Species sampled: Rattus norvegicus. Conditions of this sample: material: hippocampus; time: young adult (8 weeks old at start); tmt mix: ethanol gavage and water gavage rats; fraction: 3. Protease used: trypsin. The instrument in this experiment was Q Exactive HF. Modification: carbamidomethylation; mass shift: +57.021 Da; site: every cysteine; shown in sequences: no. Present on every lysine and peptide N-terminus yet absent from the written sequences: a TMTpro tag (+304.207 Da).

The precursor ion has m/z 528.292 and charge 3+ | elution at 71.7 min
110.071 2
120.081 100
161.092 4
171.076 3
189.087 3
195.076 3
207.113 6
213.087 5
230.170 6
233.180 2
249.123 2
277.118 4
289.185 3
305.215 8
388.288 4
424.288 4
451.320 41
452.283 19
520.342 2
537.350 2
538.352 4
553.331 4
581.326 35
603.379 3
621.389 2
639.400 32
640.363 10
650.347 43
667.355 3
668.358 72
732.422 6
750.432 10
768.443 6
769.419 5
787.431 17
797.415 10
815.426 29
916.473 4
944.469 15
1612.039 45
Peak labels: 451.320: y1, 538.352: y2, 639.400: y3, 768.443: y4, 452.283: b1, 581.326: b2, 668.358: b3, 815.426: b4, 944.469: b5, 520.342: y2-H2O, 621.389: y3-H2O, 750.432: y4-H2O, 650.347: b3-H2O, 797.415: b4-H2O, 424.288: a1, 553.331: a2, 640.363: a3, 787.431: a4, 916.473: a5, 161.092: int(TS-CO), 171.076: int(TS-H2O), 189.087: int(TS), 249.123: int(FE-CO), 277.118: int(FE), 120.081: imm. F, 305.215: tag ion
Hits:
#1 FESFETSK | secure
Mods: only the fixed ones; Elemental formula: C60[13C]14H113N11[15N]4O22; Explained intensity: 84%; Bonds covered: 7 of 7; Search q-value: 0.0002; Protein: 1-phosphatidylinositol 4,5-bisphosphate phosphodiesterase beta-1 (Plcb1, P10687); Species: Rattus norvegicus; Measured neutral mass: 1581.854 Da